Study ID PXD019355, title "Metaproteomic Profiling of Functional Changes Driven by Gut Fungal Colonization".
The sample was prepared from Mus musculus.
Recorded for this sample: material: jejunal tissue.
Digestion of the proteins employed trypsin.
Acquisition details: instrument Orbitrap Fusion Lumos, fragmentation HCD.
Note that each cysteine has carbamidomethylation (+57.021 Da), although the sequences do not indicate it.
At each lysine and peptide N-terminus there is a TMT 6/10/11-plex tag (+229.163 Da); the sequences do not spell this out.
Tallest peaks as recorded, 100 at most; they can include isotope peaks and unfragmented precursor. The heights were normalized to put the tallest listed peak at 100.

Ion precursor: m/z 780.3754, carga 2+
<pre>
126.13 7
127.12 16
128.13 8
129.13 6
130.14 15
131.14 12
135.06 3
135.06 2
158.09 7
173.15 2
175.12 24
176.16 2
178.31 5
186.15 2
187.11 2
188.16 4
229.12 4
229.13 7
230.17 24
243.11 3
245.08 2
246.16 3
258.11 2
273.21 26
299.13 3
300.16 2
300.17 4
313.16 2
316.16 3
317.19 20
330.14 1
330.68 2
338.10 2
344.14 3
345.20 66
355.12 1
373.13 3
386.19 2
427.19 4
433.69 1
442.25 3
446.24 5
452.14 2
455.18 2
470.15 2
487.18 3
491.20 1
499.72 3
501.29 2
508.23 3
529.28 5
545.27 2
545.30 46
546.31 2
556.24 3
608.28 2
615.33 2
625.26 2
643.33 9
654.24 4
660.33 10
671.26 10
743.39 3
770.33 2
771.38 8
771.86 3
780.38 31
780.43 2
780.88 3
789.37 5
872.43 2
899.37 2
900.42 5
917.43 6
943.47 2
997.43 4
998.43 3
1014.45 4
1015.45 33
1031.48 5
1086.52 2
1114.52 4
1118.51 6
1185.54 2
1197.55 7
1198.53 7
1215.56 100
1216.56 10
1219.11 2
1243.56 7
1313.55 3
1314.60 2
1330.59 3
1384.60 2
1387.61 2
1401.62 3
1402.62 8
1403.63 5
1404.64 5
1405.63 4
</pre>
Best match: DPSNQEDVEAAR
Estimated confidence: 99%
Next best: -
PTMs: only the fixed ones
Precursor error: -4.1 ppm
Intensity explained: 82%
Cleavages seen: 11 of 11
Protein: Lactase/phlorizin hydrolase (Lct, F8VPT3)
Residues: 1611-1622
Taxon: Mus musculus
Precursor neutral mass: 1558.736 Da
Ions assigned: 126.13 is tag reporter | 127.12 is tag reporter | 128.13 is tag reporter | 129.13 is tag reporter | 130.14 is tag reporter | 131.14 is tag reporter | 158.09 is y1-NH3 | 175.12 is y1 | 229.12 is int VE | 229.13 is y2-NH3 | 230.17 is intact tag | 243.11 is int NQ | 245.08 is int ED | 246.16 is y2 | 258.11 is int QE | 299.13 is int PSN | 300.16 is int VEA | 300.17 is y3-NH3 | 317.19 is y3 | 330.14 is int SNQ | 344.14 is int EDV | 345.20 is b1 | 355.12 is int QED-H2O | 373.13 is int QED | 427.19 is int PSNQ | 442.25 is b2 | 446.24 is y4 | 487.18 is int NQED | 501.29 is a3 | 529.28 is b3 | 545.30 is y5 | 546.31 is y5 iso1 | 556.24 is int PSNQE | 608.28 is y11 2+ | 615.33 is a4 | 643.33 is b4 | 660.33 is y6 | 671.26 is int PSNQED | 743.39 is a5 | 771.38 is b5 | 771.86 is prec-NH3 2+ | 780.38 is prec 2+ | 780.88 is prec 2+ iso1 | 789.37 is y7 | 872.43 is a6 | 900.42 is b6 | 917.43 is y8 | 997.43 is b7-H2O | 1014.45 is y9-NH3 | 1015.45 is b7 | 1031.48 is y9 | 1086.52 is a8 | 1114.52 is b8 | 1118.51 is y10 | 1197.55 is y11-H2O | 1198.53 is y11-NH3 | 1215.56 is y11 | 1216.56 is y11 iso1 | 1243.56 is b9 | 1314.60 is b10